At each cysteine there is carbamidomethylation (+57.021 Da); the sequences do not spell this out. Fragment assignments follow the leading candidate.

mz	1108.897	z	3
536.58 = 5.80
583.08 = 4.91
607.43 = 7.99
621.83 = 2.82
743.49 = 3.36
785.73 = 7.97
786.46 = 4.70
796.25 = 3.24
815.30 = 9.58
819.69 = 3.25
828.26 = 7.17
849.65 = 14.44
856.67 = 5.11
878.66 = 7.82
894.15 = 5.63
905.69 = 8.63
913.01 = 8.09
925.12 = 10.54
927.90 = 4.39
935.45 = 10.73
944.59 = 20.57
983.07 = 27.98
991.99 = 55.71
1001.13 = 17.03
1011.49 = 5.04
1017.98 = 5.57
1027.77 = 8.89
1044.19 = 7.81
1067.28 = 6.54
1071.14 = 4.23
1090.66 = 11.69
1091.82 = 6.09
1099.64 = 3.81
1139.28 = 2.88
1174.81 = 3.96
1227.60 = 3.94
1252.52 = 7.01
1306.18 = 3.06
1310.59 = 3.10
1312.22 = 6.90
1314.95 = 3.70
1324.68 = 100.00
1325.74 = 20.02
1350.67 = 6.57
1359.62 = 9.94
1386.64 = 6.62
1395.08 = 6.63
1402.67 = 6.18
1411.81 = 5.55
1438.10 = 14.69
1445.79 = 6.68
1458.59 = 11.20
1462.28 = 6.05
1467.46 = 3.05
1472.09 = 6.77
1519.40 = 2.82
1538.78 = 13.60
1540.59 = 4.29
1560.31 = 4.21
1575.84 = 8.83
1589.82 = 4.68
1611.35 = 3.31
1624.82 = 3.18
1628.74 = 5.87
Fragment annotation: y5 = 607.43; y10 = 1227.60; y11 = 1324.68; y13 = 1538.78; y16²⁺ = 905.69; y21²⁺ = 1174.81; b14 = 1628.74; b14²⁺ = 815.30; b16²⁺ = 894.15; b17²⁺ = 944.59; b18²⁺ = 1001.13; b24²⁺ = 1359.62; b26²⁺ = 1445.79; b27²⁺ = 1519.40; b28²⁺ = 1575.84; y17-H2O²⁺ = 925.12; b18-H2O²⁺ = 991.99; b17-H2O²⁺ or y25-H2O³⁺ = 935.45; y11 M+1 = 1325.74
Potential peptides:
* NIEM[Oxidation]TQEDVRLIGLSATLPNYEDVATFLR, secure
Modified residues: oxidation on M4
Theoretical neutral mass: 3323.6708 Da
Backbone bonds with an ion: 11 of 28
Protein's organism: Homo sapiens
Observed mass: 3323.669 Da

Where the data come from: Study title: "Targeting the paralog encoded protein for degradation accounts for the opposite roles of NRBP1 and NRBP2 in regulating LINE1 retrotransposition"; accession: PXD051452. Sample from Homo sapiens. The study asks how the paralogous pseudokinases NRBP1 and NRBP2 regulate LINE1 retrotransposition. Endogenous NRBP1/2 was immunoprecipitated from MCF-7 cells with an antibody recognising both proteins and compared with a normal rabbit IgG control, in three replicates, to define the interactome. Recorded for this sample: strain: MCF-7; material: cells; extract: immunoprecipitate, in-gel trypsin digest. The sample was digested using trypsin. Fragment tolerance: 0.5 m/z.